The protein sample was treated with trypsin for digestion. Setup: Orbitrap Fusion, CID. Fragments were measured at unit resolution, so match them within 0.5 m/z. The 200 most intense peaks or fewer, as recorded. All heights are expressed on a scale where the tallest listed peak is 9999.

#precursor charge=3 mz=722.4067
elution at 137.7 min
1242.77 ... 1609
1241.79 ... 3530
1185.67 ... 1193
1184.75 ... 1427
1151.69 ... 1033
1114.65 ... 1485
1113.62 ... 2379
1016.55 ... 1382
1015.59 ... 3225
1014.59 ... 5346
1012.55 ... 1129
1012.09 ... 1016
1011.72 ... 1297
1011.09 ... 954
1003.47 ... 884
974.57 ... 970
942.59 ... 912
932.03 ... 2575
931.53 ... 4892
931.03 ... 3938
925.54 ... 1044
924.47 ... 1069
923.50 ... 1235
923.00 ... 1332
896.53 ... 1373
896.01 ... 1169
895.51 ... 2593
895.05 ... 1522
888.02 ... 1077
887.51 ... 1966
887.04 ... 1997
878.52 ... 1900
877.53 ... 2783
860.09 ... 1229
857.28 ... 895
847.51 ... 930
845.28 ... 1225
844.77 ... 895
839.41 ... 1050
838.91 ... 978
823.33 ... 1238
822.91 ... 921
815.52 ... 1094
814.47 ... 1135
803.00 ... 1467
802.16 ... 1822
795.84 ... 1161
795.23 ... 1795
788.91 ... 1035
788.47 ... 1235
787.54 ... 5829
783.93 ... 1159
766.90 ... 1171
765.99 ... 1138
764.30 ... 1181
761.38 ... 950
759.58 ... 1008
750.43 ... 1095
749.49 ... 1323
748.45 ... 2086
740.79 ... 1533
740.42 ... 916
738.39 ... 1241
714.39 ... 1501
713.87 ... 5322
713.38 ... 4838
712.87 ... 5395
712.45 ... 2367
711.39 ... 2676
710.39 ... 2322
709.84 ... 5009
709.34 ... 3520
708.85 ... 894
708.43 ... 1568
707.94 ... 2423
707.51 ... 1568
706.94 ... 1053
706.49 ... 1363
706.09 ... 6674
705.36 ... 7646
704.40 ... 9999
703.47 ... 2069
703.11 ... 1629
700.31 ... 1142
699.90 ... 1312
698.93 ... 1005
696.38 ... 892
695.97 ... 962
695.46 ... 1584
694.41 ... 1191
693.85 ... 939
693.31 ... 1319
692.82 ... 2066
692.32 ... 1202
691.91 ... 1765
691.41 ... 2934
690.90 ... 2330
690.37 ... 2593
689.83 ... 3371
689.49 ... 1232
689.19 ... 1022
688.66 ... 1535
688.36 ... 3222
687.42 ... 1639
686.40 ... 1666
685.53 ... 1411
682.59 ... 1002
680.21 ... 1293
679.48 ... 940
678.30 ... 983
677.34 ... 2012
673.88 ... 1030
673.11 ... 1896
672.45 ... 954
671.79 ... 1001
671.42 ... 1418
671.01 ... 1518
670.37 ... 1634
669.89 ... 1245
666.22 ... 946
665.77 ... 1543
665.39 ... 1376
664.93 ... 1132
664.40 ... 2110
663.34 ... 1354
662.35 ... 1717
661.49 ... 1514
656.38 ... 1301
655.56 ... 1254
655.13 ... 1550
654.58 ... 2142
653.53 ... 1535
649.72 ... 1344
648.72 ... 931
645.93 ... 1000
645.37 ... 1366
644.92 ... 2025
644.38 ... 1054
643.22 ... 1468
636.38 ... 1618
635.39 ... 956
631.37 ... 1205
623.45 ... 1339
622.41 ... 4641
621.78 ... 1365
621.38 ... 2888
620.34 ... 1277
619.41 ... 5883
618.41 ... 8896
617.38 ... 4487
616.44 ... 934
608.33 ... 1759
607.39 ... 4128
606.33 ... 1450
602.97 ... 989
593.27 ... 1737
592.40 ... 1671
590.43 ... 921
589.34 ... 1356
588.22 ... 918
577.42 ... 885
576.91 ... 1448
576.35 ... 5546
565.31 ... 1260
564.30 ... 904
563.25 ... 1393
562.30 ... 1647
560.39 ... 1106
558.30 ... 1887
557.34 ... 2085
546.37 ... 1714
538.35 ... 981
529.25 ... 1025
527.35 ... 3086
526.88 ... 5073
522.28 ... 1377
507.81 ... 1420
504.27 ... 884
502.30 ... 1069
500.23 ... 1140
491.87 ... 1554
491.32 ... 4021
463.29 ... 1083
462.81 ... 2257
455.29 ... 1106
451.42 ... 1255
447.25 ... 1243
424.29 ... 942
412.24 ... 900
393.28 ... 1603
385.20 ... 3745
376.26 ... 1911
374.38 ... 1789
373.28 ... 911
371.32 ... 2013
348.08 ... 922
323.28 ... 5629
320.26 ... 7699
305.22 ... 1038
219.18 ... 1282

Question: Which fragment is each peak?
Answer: 393.28 = y(3) +FAR; 522.28 = y(4) +E; 635.39 = y(5) +L; 748.45 = y(6) +L; 877.53 = y(7) +E; 1014.59 = y(8) +H; 1113.62 = y(9) +V; 1184.75 = y(10) +A; 1241.79 = y(11) +G; 689.83 = y(12)++ +H; 447.25 = b(2) +[iTRAQ8plex]-AA; 546.37 = b(3) +V; 617.38 = b(4) +A; 688.36 = b(5) +A; 787.54 = b(6) +V; 491.32 = b(8)++ +HG; 526.88 = b(9)++ +A; 1151.69 = b(10) +V; 576.35 = b(10)++; 709.84 = b(12)++ +HE; 376.26 = b(1) or y(3)-NH3; 749.49 = y(6) 13C; 788.47 = b(6) 13C; 878.52 = y(7) 13C; 1015.59 = y(8) 13C; 1114.65 = y(9) 13C; 1185.67 = y(10) 13C; 1242.77 = y(11) 13C

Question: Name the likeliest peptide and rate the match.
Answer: [iTRAQ8plex]-AAVAAVHGAVHELLEFAR
ID confidence: 0.99
Other contenders: none in contention

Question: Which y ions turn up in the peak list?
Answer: y3, y4, y5, y6, y7, y8, y9, y10, y11 and y12.